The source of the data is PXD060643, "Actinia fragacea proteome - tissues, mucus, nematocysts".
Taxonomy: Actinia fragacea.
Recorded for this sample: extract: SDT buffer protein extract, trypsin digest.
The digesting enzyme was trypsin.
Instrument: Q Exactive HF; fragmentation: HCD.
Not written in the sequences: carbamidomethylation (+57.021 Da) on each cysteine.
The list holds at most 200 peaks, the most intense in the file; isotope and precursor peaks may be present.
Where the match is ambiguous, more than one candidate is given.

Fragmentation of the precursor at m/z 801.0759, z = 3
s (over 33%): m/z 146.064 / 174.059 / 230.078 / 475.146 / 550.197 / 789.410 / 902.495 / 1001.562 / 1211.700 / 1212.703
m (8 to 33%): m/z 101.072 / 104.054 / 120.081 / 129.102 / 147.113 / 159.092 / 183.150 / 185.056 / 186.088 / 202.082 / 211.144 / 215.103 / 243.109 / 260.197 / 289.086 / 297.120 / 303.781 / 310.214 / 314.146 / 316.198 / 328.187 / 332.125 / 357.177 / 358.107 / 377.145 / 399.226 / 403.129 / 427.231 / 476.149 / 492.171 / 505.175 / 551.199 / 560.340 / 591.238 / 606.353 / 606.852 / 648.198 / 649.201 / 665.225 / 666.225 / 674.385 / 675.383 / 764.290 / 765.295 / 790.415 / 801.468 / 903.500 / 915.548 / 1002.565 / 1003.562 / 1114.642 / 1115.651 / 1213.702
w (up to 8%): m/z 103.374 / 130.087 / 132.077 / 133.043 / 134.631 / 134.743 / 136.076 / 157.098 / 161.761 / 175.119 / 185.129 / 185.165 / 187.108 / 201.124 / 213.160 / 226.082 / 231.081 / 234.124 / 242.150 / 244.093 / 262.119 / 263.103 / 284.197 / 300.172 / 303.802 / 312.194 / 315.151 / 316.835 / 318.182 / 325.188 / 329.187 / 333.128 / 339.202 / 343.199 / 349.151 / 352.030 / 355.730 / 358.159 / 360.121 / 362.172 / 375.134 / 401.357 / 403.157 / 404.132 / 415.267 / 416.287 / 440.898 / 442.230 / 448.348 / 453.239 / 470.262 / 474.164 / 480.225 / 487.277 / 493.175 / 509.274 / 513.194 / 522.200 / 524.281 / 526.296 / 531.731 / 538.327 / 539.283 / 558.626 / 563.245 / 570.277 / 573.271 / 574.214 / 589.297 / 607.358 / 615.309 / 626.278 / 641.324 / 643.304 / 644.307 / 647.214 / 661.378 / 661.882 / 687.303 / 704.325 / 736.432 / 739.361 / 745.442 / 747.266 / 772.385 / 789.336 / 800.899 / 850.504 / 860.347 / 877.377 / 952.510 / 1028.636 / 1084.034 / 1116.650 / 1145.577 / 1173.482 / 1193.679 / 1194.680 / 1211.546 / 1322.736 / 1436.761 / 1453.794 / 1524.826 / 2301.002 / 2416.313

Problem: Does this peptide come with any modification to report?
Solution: Yes, report acetylation on the N-terminus.

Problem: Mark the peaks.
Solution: y1 +K at 147.113; y2 +I at 260.197; y4 +GV at 416.287; y6 +GS at 560.340; y7 +N at 674.385; y8 +D at 789.410; y9 +I at 902.495; y10 +V at 1001.562; y11 +I at 1114.642; y12 +P at 1211.700; y12++ at 606.353; y14 +NQ at 1453.794; y15 +A at 1524.826; b1 +(ac)-M at 174.059; b2 +D at 289.086; b3 +N at 403.129; b4 +F at 550.197; b5 +D at 665.225; b6 +V at 764.290; b7 +I at 877.377; y1-H2O at 129.102; y1-NH3 at 130.087; y8-NH3 at 772.385; y12-H2O at 1193.679; y12-NH3 at 1194.680; y13-NH3 at 1322.736; y13-H2O++ at 661.378; b5-H2O at 647.214; b5-NH3 at 648.198; b6-NH3 at 747.266; b7-NH3 at 860.347; b10-NH3 at 1173.482; a1 at 146.064; a3 at 375.134; a4 at 522.200; int GV at 157.098; int PI-CO at 183.150; int IA at 185.129; int VI-CO at 185.165; int AN at 186.088; int DV-CO at 187.108; int GSG at 202.082; int PI at 211.144; int VI at 213.160; int DV at 215.103; int DN at 230.078; int NF-CO at 234.124; int NQ at 243.109; int NF at 262.119; int FD at 263.103; int VIA at 284.197; int PIV at 310.214; int ANQ at 314.146; int DVI at 328.187; int QPI at 339.202; int FDV at 362.172; int DNF at 377.145; int DVIA at 399.226; int IANQ at 427.231; int VIDN at 442.230; int DNFD at 492.171; int PIVID at 538.327; imm. Q at 101.072; imm. M at 104.054; imm. F at 120.081; int DN isotope at 231.081; int ANQ isotope at 315.151; b3 isotope at 404.132; int DNFD isotope at 493.175; b4 isotope at 551.199; y12++ isotope at 606.852; y12++ 2nd isotope at 607.358; b5-NH3 isotope at 649.201; y13-H2O++ isotope at 661.882; b5 isotope at 666.225; y7 isotope at 675.383; b6 isotope at 765.295; y8 isotope at 790.415; y9 isotope at 903.500; y10 isotope at 1002.565; y10 2nd isotope at 1003.562; y11 isotope at 1115.651; y11 2nd isotope at 1116.650; y12 isotope at 1212.703; y12 2nd isotope at 1213.702

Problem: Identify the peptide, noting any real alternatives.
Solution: (ac)-MDNFDVIANQPIVIDNGSGVIK - 99%

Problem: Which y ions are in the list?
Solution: y1, y2, y4, y6, y7, y8, y9, y10, y11, y12, y14 and y15.